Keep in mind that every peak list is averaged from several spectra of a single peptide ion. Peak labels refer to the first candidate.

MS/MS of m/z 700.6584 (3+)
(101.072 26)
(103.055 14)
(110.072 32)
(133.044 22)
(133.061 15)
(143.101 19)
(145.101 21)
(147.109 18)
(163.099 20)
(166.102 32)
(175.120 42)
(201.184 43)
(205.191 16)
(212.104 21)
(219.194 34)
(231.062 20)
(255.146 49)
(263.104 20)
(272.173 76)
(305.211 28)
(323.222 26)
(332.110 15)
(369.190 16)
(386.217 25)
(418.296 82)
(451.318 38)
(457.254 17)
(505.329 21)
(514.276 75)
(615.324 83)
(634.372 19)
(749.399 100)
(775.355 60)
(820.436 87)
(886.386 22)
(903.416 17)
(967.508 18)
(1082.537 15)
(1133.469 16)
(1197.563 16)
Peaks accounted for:
y1 175.120
y2 272.173
y3 386.217
y4 457.254
y5 514.276
y6 615.324
y7 775.355
y8 903.416
y10 1133.469
b1 418.296
b2 505.329
b3 634.372
b4 749.399
b5 820.436
b6 967.508
b7 1082.537
b8 1197.563
y2-NH3 255.146
y3-NH3 369.190
y8-NH3 886.386
internal NP 212.104
internal DD 231.062
internal FD 263.104
internal SED 332.110
imm. Q 101.072
imm. C(cam) 133.044
whole tag 305.211
Match: [iTRAQ8plex]-LSEDAFDDQC[Carbamidomethyl]TGANPR - confident
Theoretical neutral mass: 2098.9533 Da
Bond coverage: 15 of 15
Protein match: Bifunctional aldehyde-alcohol dehydrogenase AdhE (adhE, P0A9Q7)
Taxon: Escherichia coli
Order not fixed by the main ion series: none

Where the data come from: The analysed material came from Escherichia coli. Note that fragmentation was by HCD.